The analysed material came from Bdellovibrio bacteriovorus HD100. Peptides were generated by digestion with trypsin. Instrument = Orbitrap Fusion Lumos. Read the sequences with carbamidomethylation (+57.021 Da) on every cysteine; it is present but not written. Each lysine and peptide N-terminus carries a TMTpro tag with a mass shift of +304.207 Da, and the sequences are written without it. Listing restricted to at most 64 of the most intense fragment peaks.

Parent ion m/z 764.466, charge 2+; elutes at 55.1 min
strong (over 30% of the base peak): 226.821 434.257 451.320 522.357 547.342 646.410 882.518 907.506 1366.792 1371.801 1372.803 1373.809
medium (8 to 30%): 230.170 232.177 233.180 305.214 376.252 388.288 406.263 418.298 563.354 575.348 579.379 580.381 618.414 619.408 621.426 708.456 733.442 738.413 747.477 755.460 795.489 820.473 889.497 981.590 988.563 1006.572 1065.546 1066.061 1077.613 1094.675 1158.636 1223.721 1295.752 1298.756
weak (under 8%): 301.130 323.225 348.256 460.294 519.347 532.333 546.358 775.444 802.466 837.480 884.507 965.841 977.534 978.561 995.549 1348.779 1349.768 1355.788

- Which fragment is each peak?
  whole tag at 305.214 | a_1 at 406.263 | b_1 at 434.257 | y_1 at 451.320 | a_2 at 519.347 | y_2 at 522.357 | b_2 at 547.342 | a_3 at 618.414 | y_3 at 621.426 | b_3 at 646.410 | y_4 at 708.456 | b_4 at 733.442 | p-H2O^2 at 755.460 | y_5 at 795.489 | b_5-H2O at 802.466 | b_5 at 820.473 | y_6 at 882.518 | b_6-H2O at 889.497 | b_6 at 907.506 | y_7 at 981.590 | b_7-H2O at 988.563 | b_7 at 1006.572 | b_8 at 1077.613 | y_8 at 1094.675

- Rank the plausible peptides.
  1) ELVSSSVAK	high

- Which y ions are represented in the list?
  y1, y2, y3, y4, y5, y6, y7 and y8.